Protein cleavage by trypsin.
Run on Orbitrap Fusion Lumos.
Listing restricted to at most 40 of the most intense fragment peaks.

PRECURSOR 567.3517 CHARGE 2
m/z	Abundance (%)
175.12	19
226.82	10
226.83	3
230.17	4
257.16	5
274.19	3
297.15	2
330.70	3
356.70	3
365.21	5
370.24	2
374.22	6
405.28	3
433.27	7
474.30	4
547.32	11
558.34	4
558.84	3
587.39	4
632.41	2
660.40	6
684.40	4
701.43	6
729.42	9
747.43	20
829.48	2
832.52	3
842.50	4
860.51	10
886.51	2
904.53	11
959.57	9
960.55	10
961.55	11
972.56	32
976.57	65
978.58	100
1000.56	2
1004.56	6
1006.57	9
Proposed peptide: [TMTpro]-QNLSIVR
Assignment confidence: 50%
Lower-ranked matches: [TMTpro]-QNISLVR [50%]
Leucine and isoleucine cannot be told apart here.
Peak identities for the leading candidate: 747.43 (b4) | 175.12 (y1) | 547.32 (b2) | 860.51 (b5) | 729.42 (b4-H2O) | 433.27 (b1) | 660.40 (b3) | 701.43 (y6) | 257.16 (y2-NH3) | 684.40 (y6-NH3) | 842.50 (b5-H2O) | 558.34 (parent-H2O++) | 587.39 (y5) | 474.30 (y4) | 558.84 (parent-NH3++) | 832.52 (a5) | 405.28 (a1) | 274.19 (y2) | 370.24 (y3-NH3) | 632.41 (a3)